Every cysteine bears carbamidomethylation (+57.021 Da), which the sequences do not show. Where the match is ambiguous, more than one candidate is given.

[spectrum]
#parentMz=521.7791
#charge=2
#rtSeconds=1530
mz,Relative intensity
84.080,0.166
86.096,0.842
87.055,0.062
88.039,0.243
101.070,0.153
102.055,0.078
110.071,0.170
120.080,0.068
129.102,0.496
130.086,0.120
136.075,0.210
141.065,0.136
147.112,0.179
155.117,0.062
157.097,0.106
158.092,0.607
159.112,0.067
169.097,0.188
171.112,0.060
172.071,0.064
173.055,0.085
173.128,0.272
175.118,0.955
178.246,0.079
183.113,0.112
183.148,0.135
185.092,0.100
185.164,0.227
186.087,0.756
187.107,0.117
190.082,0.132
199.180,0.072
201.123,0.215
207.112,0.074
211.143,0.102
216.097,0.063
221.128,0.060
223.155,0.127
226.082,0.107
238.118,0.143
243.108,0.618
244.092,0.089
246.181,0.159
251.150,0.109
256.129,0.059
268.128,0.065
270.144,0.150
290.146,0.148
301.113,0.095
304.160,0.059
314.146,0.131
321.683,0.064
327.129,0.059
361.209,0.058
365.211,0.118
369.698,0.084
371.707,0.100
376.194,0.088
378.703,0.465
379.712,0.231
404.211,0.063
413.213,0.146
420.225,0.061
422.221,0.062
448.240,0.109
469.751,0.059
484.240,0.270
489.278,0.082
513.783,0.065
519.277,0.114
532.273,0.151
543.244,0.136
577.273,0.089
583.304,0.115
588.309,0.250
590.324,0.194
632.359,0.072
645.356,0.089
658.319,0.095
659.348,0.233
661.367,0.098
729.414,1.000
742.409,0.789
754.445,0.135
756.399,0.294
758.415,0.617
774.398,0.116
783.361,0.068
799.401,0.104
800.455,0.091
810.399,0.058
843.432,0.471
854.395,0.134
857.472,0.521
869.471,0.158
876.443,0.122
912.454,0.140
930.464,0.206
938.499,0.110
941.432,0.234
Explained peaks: y7+ (729.414) | immonium L/I (86.096) | b2+ (186.087) | b3+ (243.108) | a2+ (158.092) | y9+ (857.472) | y1-H2O+ (129.102) | internal PLASD (484.240) | immonium D (88.039) | y1+ (147.112) | immonium K-NH3 (84.080) | y2+ (246.181) | b4+ (314.146) | y1-NH3+ (130.086) | y7++ (365.211) | internal PLASDV (583.304) | y5+ (519.277) | y4+ (448.240) | b3-NH3+ (226.082) | y8+ (800.455) | y6+ (632.359) | a1+ (87.055) | y3+ (361.209)
Putative peptide: NAGAPLASDVK (almost certain, 99%)
Molecular formula: C44H75N13O16 | Error: -1.8 ppm | Explained intensity: 37% | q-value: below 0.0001 | Neutral mass: 1041.544 Da | Stretches of unproven order: N1-A2
Likely interfering peptide: LREIIEDR [z=2] - y1+ (175.118) | y2+ (290.146) | y4+ (532.273) | y5+ (645.356) | b6+ (754.445) | y6+ (774.398) | b7+ (869.471)

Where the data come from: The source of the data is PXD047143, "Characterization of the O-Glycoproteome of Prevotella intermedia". The specimen is from Prevotella intermedia ATCC 25611 = DSM 20706. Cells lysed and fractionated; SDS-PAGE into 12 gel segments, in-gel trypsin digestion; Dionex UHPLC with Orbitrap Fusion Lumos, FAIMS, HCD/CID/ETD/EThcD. Peptides were produced with trypsin as the protease. Mass spectrometer: Orbitrap Fusion Lumos.